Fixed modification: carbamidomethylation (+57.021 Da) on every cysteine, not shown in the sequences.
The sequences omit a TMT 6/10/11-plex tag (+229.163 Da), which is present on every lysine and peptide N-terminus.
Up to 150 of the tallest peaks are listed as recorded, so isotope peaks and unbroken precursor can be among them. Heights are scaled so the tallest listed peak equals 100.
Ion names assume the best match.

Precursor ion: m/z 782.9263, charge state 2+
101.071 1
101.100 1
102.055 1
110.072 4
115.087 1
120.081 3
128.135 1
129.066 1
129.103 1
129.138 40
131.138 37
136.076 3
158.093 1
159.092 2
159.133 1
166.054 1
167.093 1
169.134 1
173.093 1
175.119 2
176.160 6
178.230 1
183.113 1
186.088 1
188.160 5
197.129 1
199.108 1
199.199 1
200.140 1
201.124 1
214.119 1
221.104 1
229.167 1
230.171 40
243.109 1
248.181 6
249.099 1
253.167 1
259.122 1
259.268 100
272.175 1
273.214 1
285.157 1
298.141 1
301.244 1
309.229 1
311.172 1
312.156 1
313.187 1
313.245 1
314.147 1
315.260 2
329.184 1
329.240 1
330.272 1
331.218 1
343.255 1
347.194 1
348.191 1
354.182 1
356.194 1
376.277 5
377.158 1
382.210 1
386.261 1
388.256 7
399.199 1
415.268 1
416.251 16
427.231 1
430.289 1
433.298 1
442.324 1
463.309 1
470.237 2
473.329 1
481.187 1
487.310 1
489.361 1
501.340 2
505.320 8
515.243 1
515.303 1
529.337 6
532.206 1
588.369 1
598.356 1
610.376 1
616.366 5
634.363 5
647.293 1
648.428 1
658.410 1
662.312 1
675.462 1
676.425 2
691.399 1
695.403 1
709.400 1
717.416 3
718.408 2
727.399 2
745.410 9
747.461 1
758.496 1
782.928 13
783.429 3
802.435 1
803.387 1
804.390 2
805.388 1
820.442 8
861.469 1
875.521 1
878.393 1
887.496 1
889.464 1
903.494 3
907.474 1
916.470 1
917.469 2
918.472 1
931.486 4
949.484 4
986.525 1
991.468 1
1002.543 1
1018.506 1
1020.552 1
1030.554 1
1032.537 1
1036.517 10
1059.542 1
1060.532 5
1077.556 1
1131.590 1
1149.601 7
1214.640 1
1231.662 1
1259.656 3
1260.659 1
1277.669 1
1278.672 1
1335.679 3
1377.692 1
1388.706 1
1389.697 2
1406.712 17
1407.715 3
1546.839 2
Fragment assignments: 102.055 is E immonium, 128.135 is reporter, 129.138 is reporter, 131.138 is reporter, 159.092 is W immonium, 230.171 is tag ion, 388.256 is a1, 416.251 is b1, 487.310 is y2-H2O, 501.340 is a2, 505.320 is y2, 529.337 is b2, 532.206 is int SEWE, 588.369 is a3, 598.356 is b3-H2O, 616.366 is b3, 634.363 is y3, 709.400 is b7²⁺, 717.416 is a4, 727.399 is b4-H2O, 745.410 is b4, 782.928 is prec²⁺, 783.429 is prec²⁺ M+1, 802.435 is y4-H2O, 820.442 is y4, 903.494 is a5, 931.486 is b5, 949.484 is y5, 1018.506 is y6-H2O, 1032.537 is a6, 1036.517 is y6, 1060.532 is b6, 1131.590 is y7-H2O, 1149.601 is y7
Match: WISEWEKE
ID confidence: high, 99%
PTMs: only the fixed ones; Chemical formula: C68[13C]8H111N13[15N]2O20; Calculated monoisotopic mass: 1563.8339 Da; Matched intensity: 51%; Bond coverage: 7 of 7; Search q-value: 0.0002; Protein: tRNA (guanine-N(1)-)-methyltransferase (trmD, O31741); Residues: 236-243; Order taken from the database: none

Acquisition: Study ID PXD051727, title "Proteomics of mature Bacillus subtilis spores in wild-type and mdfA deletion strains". Organism of origin: Bacillus subtilis PY79. The protein sample was treated with trypsin for digestion. Tandem mass spectra were obtained on Orbitrap Fusion.